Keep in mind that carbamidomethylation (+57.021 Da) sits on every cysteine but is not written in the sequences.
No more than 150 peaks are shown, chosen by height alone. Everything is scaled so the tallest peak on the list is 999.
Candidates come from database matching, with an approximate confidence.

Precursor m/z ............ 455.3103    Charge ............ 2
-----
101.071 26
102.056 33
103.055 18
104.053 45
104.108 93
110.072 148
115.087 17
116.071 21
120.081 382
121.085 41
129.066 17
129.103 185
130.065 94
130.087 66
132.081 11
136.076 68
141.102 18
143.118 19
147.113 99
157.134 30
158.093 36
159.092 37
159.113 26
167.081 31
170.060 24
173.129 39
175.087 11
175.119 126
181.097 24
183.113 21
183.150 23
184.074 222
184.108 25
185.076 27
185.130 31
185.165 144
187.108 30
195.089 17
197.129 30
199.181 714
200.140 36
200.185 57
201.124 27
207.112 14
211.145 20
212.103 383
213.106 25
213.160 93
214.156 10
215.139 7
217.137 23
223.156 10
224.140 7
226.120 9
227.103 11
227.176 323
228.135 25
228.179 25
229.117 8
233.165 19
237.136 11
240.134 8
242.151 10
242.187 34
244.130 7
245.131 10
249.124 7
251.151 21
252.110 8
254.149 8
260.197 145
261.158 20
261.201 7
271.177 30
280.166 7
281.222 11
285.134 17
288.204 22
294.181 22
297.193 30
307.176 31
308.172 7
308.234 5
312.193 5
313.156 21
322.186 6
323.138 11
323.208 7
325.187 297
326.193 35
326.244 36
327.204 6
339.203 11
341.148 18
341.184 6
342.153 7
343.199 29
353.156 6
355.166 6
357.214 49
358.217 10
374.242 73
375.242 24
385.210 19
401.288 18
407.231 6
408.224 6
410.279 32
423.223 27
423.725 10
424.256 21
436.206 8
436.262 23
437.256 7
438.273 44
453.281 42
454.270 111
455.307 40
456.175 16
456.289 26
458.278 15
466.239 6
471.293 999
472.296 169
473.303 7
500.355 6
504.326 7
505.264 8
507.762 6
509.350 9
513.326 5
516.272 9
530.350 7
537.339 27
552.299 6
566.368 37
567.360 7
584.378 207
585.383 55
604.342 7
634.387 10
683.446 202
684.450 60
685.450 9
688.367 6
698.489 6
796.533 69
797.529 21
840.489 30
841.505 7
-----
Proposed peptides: {"ILVLPNLK": "99%"}
Molecular formula: C44H80N10O10 | Error: +0.2 ppm | Bond coverage: 7 of 7 | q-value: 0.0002 | Source protein: TBP-associated factor 6 (NCU07757, Q7S1S1) | Protein positions: 370-377 | Organism: Neurospora crassa | Measured neutral mass: 908.606 Da
Annotated peaks:
129.103,y1-H2O
130.087,y1-NH3
147.113,y1
183.150,int LP-CO
184.108,int PN-CO
185.165,int LV-CO
199.181,a2
200.140,int NL-CO
200.185,a2 isotope
211.145,int LP
212.103,int PN
213.106,int PN isotope
213.160,int LV
227.176,b2
228.135,int NL
228.179,b2 isotope
242.187,y2-H2O
260.197,y2
261.201,y2 isotope
308.234,b3-H2O
325.187,int LPN
326.193,int LPN isotope
326.244,b3
357.214,y3-NH3
358.217,y3-NH3 isotope
374.242,y3
375.242,y3 isotope
424.256,int VLPN
438.273,int LPNL
453.281,y4-H2O
471.293,y4
472.296,y4 isotope
473.303,y4 2nd isotope
584.378,y5
585.383,y5 isotope
683.446,y6
684.450,y6 isotope
685.450,y6 2nd isotope
796.533,y7

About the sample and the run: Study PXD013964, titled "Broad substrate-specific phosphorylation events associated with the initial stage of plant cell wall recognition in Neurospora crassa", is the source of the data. The sample was sourced from Neurospora crassa. Sample details: strain: FGSC 2489; genotype: wild type; medium: Vogel's salts, pre-grown on 2% sucrose; treatment: D-galacturonic acid + L-rhamnose; dose: 1 mM each; time: 2 minute. The sample was digested using trypsin. Measurements were performed with Q Exactive as the instrument.